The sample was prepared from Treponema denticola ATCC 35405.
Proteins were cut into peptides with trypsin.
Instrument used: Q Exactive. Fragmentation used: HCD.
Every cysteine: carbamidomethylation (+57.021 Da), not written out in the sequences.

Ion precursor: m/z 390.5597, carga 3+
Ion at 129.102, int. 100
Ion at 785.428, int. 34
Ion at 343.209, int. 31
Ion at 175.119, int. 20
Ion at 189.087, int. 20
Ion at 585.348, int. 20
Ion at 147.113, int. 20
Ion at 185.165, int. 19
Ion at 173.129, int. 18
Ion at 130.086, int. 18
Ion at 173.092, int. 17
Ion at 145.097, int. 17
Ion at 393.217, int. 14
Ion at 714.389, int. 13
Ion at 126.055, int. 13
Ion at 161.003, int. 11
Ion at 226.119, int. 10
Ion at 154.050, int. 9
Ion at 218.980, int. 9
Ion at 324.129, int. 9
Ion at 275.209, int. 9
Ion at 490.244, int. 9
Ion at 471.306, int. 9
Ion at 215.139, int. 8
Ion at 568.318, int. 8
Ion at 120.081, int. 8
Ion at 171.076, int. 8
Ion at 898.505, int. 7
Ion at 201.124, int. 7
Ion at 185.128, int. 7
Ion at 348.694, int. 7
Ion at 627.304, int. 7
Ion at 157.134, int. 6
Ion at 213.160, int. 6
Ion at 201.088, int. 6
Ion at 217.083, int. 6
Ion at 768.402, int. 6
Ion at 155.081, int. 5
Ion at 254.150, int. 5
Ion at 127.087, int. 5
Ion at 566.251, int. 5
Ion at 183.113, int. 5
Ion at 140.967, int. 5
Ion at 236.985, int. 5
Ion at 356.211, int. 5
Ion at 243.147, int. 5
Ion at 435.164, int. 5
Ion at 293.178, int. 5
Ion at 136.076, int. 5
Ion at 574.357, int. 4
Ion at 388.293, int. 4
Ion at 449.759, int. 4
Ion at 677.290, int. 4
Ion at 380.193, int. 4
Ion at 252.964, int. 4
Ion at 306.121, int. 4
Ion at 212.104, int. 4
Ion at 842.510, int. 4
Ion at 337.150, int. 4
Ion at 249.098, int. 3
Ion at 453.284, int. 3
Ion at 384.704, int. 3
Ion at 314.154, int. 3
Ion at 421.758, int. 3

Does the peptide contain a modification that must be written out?
None to report.

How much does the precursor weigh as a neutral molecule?
1168.657 Da, obtained as 3 × (m/z − 1.00728).

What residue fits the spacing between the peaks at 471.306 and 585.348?
With a residue mass of 114.043, asparagine (N) matches the gap of 114.042.

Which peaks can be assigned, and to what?
a2 = 145.10, b2-H2O = 155.08, b2 = 173.09, y1 = 175.12, b3-H2O = 254.15, y5(2+) = 293.18, y3 = 343.21, y6-H2O(2+) = 348.69, y7-NH3(2+) = 384.70, y7(2+) = 393.22, y8(2+) = 449.76, y4 = 471.31, y5-NH3 = 568.32, y5 = 585.35, y6 = 714.39, y7-NH3 = 768.40, y7 = 785.43, y8 = 898.51

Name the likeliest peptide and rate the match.
ATVIAENKPAR, probability 0.99

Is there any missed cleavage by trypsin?
It has none.

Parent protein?
Uncharacterized protein (TDE_2734, Q73J42), residues 181 to 191 (not unique: other genes encoding it, 1).

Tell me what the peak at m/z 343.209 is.
What appears at m/z 343.209 is y3, namely the last 3 residues (PAR), charge 1+.

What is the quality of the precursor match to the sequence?
From the calculated m/z, 390.5594, an error of +0.7 ppm follows.